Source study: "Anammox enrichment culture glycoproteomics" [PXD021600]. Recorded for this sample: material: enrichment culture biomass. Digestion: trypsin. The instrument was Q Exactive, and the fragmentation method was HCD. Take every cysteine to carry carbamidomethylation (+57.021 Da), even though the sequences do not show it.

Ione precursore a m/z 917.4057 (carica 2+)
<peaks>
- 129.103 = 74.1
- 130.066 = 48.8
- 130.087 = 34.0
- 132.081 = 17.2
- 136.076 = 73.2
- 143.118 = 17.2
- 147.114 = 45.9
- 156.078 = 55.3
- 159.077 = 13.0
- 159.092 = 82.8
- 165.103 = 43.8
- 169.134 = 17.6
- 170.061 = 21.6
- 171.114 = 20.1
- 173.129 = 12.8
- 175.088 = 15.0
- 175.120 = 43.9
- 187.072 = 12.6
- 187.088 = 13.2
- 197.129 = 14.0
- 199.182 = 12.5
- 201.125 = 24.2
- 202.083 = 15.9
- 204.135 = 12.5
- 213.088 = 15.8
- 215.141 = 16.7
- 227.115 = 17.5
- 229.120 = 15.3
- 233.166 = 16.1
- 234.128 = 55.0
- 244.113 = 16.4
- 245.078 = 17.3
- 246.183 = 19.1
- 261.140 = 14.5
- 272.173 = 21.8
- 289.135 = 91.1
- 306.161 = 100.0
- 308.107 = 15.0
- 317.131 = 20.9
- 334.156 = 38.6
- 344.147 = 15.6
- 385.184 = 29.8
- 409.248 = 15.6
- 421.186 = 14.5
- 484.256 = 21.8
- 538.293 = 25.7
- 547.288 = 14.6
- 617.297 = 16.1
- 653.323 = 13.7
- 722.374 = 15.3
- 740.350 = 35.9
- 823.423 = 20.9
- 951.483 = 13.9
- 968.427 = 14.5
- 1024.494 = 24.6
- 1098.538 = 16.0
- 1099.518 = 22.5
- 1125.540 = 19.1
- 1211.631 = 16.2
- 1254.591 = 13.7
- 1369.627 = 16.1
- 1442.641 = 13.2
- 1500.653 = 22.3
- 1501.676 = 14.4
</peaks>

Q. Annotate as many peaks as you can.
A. y1+ 147.114 | y2+ 246.183 | y3+ 409.248 | y4+ 538.293 | y5+ 653.323 | y6+ 740.350 | y9+ 1024.494 | y10+ 1125.540 | y11+ 1254.591 | y12+ 1369.627 | y13+ 1500.653 | b2+ 334.156 | y1-H2O+ 129.103 | y1-NH3+ 130.087 | a2+ 306.161 | immonium Y 136.076 | immonium W 159.092

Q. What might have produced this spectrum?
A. WFMDETGNISDEYVK
Match probability: 99%